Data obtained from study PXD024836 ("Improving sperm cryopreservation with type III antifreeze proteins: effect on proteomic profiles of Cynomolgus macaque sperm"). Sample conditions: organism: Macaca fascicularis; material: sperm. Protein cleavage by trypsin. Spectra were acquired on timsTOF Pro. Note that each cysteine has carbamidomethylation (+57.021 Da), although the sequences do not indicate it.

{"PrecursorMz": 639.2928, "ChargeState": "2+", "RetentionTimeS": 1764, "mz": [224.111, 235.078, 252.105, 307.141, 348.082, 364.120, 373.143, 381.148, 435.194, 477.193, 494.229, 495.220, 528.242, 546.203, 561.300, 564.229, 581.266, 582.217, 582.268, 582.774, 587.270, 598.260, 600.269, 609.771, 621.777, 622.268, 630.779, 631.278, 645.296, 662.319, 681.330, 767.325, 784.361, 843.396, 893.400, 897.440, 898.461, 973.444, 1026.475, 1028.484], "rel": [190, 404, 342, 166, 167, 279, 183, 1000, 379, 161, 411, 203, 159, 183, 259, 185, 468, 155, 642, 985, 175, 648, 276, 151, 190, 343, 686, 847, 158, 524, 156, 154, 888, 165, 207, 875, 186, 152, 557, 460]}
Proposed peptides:
1. NHEISVYQCK (prob. 99%)
PTMs: only the fixed ones
Calculated mass: 1276.5870 Da
Explained intensity: 67%
Bonds covered: 8 of 9
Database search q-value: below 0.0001
Termini: one end was not made by the enzyme
Order not fixed by the main ion series: C9-K10
Annotated peaks:
307.141 y2
435.194 y3
598.260 y4
784.361 y6
897.440 y7
1026.475 y8
582.268 y9²⁺
252.105 b2
381.148 b3
494.229 b4
581.266 b5
843.396 b7
767.325 y6-NH3
235.078 b2-NH3
364.120 b3-NH3
564.229 b5-NH3
662.319 b6-H2O
224.111 a2
630.779 p-NH3²⁺
631.278 p-NH3²⁺ iso1